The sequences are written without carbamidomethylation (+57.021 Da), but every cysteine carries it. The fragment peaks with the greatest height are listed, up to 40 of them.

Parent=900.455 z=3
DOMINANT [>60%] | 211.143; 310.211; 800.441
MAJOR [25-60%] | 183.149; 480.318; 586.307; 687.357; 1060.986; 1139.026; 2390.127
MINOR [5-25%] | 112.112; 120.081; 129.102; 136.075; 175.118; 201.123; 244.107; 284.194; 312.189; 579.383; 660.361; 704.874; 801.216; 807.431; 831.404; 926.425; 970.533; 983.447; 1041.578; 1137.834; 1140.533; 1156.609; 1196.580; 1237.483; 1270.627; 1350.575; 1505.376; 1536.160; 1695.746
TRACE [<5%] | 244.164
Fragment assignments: 136.075 imm Y, 175.118 y1, 183.149 a2, 211.143 b2, 244.107 GW internal, 284.194 GIL internal, 310.211 b3, 312.189 LTP internal, 480.318 b5, 579.383 b6, 586.307 y5, 687.357 y6, 800.441 y7, 970.533 y9, 1041.578 y10, 1060.986 y19²⁺, 1139.026 y21²⁺, 1156.609 y11, 2390.127 y22
Shortlist:
* [Delta:H(2)C(2)]-ALVIGVYADEEDKNDAGILTPAGWR (confidence 90%)
PTMs: an acetaldehyde adduct on the N-terminus
Matched intensity: 76%
Cleavages seen: 12 of 24
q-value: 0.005
Source protein: Cytosol aminopeptidase (S-Lap1, Q9VSM6)
Location: 55-79
Species: Drosophila melanogaster
Residues the ladder does not order: A1-L2, Y7-N14, G17-I18, P21-W24

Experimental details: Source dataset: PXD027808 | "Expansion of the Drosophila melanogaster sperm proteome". The sample derives from Drosophila melanogaster. Proteomic analysis of sperm isolated from seminal vesicles of Drosophila melanogaster males to expand the sperm proteome. Sperm came from 7-day-old virgin and mated males, about 300 males pooled per replicate, with two biological replicates per condition planned. Conditions of this sample: strain: w1118; material: sperm from seminal vesicles; time: 7 days old; medium: cornmeal medium. Digestion enzyme: trypsin. Mass spectrometer: Q Exactive.